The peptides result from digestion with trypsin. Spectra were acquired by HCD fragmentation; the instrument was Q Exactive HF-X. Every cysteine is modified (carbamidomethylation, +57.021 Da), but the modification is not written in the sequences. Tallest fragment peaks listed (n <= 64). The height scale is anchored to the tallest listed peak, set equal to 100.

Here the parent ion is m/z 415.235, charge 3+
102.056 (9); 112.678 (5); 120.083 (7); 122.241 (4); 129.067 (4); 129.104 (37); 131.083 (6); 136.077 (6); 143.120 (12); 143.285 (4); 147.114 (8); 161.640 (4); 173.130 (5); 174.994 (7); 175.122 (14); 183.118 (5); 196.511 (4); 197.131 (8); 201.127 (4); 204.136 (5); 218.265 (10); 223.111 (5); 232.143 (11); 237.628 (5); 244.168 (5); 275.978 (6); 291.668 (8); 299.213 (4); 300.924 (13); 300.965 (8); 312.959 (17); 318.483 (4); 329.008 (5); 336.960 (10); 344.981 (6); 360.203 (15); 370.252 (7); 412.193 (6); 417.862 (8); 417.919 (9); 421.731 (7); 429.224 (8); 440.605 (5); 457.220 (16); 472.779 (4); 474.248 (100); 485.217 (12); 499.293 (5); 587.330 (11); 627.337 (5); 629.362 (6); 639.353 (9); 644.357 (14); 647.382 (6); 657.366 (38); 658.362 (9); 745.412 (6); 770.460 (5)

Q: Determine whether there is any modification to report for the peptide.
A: Negative.

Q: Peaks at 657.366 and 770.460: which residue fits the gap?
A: It works out to 113.094, which fits leucine or isoleucine (L/I) (residue mass 113.084).

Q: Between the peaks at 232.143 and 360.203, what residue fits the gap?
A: The observed gap, 128.060, agrees with the residue mass of glutamine (Q), 128.059.

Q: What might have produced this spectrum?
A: KVAAETGINQGR
Posterior probability: 0.99

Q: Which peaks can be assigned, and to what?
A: imm(E) at 102.056, y(1) at 175.122, y(2) at 232.143, y(4)^2 at 237.628, b(6)-H2O^2 at 291.668, b(3) at 299.213, y(3) at 360.203, b(4) at 370.252, y(4)-NH3 at 457.220, y(4) at 474.248, b(5) at 499.293, y(5) at 587.330, y(6)-NH3 at 627.337, b(7)-H2O at 639.353, y(6) at 644.357, b(7) at 657.366, y(7) at 745.412, b(8) at 770.460

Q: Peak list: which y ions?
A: y1, y2, y3, y4, y5, y6 and y7.